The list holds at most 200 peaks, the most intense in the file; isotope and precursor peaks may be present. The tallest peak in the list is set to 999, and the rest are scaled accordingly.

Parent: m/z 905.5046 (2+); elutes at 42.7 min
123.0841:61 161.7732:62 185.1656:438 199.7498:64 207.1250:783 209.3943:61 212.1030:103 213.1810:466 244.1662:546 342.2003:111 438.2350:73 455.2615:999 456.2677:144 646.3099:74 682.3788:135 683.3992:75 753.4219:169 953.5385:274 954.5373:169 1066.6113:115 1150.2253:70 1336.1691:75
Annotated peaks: {"244.17": "y(2)", "455.26": "y(4)", "682.38": "y(7)", "753.42": "y(8)", "953.54": "y(10)", "1066.61": "y(11)", "342.20": "b(3)", "438.24": "y(4)-NH3", "185.17": "a(2)", "212.10": "PN internal", "456.27": "y(4) M+1", "954.54": "y(10) M+1"}
Peptide: LVETSDVISLAGGLPNPK
Chance of being right: 0.90
Could also be: -
Mods: none | Elemental formula: C80H136N20O27 | Calculated mass: 1808.9884 Da | Precursor error: +3.5 ppm | Bond coverage: 7 of 17 | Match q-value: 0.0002 | Protein's organism: Pyrococcus furiosus | Precursor neutral mass: 1808.995 Da | Residues the ladder does not order: L1-E3, T4-V7, S9-L10, G12-L14, P15-N16, P17-K18

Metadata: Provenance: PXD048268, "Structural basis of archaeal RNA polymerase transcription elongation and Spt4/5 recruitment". The sample comes from Pyrococcus furiosus. Sample details: strain: HisOnly; material: His-tag affinity eluate from cell lysate; genotype: plasmid expressing 6xHis-tag only; treatment: pulldown bait: His-tag only (control); time: 12 hours growth; medium: half-strength SME with yeast extract, peptone, pyruvate; setting: 95 °C, anaerobic. Proteolysis: trypsin. The instrument was Q Exactive HF.